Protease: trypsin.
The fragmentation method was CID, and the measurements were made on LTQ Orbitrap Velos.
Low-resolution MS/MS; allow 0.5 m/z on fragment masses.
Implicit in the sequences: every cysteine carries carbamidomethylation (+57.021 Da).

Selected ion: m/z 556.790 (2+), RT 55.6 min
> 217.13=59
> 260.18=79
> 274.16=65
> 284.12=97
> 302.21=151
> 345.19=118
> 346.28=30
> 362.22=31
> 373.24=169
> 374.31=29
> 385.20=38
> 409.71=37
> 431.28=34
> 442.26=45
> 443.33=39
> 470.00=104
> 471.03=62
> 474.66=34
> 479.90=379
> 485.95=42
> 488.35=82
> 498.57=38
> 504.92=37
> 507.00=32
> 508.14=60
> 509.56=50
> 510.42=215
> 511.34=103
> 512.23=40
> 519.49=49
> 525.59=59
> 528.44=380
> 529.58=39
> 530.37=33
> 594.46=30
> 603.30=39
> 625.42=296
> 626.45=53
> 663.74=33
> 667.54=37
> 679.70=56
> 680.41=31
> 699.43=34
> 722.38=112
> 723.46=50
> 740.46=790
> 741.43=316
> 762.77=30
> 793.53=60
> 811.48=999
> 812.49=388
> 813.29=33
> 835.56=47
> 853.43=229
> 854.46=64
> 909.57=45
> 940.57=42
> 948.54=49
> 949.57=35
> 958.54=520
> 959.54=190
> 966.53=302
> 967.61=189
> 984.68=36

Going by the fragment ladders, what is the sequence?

The precursor has m/z 556.790 and charge 2+, which gives a neutral mass of 1111.565 Da.

y-ion series, C-terminus onward, starting at 19.018 (water plus a proton):
y2 260.18: +241.16 = a gap that could be K/Q + L/I
y4 510.42: +250.24 = a gap that could be H + L/I, or S + Y
y5 625.42: +115.00 = D
y6 740.46: +115.04 = D
y7 811.48: +71.02 = A
y8 958.54: +147.06 = F
From the last y ion to the whole peptide (MH+): 154.03 = a gap that could be G + P

b ions read from the N-terminal end; the starting point is a proton (1.007):
b ion 302.21: +301.20 = a gap that could be D + W
b ion 488.35: +186.14 = a gap that could be W, or A + D, or E + G, or S + V
b ion 603.30: +114.95 = D
b ion 853.43: +250.13 = a gap that could be H + L/I, or S + Y
b ion 966.53: +113.10 = L/I
Taking water and the last b ion from MH+ leaves 128.03 = K/Q

The steps fix [154.03]FADD[250.13]L(K/Q), where a mass stands for residues that they leave open. L = Leu or Ile.

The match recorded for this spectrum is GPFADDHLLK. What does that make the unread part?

GP weighs 154.074, for the gap of 154.03.
HL weighs 250.143, for the gap of 250.13.
Total: 1111.566 Da calculated, 1111.565 Da from the precursor.

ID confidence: 99%
Peaks accounted for: 260.18 -> y2, 274.16 -> a3, 284.12 -> b3-H2O, 302.21 -> b3, 345.19 -> a4, 373.24 -> b4 or y3, 479.90 -> y8^2, 488.35 -> b5, 510.42 -> y4, 528.44 -> y9^2, 603.30 -> b6, 625.42 -> y5, 626.45 -> y5+i, 722.38 -> b7-H2O, 740.46 -> y6, 741.43 -> y6+i, 793.53 -> y7-H2O, 811.48 -> y7, 812.49 -> y7+i, 853.43 -> b8, 854.46 -> b8+i, 940.57 -> y8-H2O, 948.54 -> b9-H2O, 949.57 -> b9-H2O+i, 958.54 -> y8, 959.54 -> y8+i, 966.53 -> b9, 967.61 -> b9+i